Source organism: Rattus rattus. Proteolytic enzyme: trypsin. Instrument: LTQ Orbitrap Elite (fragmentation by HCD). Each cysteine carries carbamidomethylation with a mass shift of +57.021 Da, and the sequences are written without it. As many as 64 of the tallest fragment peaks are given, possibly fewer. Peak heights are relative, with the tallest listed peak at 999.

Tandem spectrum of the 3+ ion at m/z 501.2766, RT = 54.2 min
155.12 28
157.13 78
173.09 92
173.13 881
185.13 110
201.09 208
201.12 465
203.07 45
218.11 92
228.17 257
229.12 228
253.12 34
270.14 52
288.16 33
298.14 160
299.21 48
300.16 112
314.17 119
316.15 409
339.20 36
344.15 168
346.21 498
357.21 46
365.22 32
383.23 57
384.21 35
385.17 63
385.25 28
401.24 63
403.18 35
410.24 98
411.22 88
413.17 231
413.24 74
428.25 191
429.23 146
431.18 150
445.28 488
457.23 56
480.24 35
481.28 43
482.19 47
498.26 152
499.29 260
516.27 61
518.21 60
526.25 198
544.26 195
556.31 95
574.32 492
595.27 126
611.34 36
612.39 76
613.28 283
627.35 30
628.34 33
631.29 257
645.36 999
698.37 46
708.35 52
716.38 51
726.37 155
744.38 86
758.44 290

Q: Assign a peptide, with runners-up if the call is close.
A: SLDLDSIIAEVKAQ - 99%

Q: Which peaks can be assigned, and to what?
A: internal IA-CO (157.13), a2 (173.13), internal IA (185.13), y2-NH3 (201.09), b2 (201.12), internal DS (203.07), y2 (218.11), internal VK (228.17), internal LD (229.12), a3 (288.16), b3-H2O (298.14), internal VKA (299.21), internal AEV (300.16), internal IAE (314.17), b3 (316.15), internal EVK-H2O (339.20), internal DLD (344.15), y3 (346.21), internal EVK (357.21), internal SIIA (385.25), a4 (401.24), b4-H2O (411.22), internal IAEV (413.24), y4-NH3 (428.25), b4 (429.23), internal DLDS (431.18), y4 (445.28), internal LDLD (457.23), a5 (516.27), b5-H2O (526.25), b5 (544.26), y5-H2O (556.31), y5 (574.32), b6-H2O (613.28), y6-H2O (627.35), b6 (631.29), y6 (645.36), a7 (716.38), b7-H2O (726.37), b7 (744.38), y7 (758.44)

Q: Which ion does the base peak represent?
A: For m/z 645.36, the assignment is y6: the last 6 residues (AEVKAQ), charge 1+.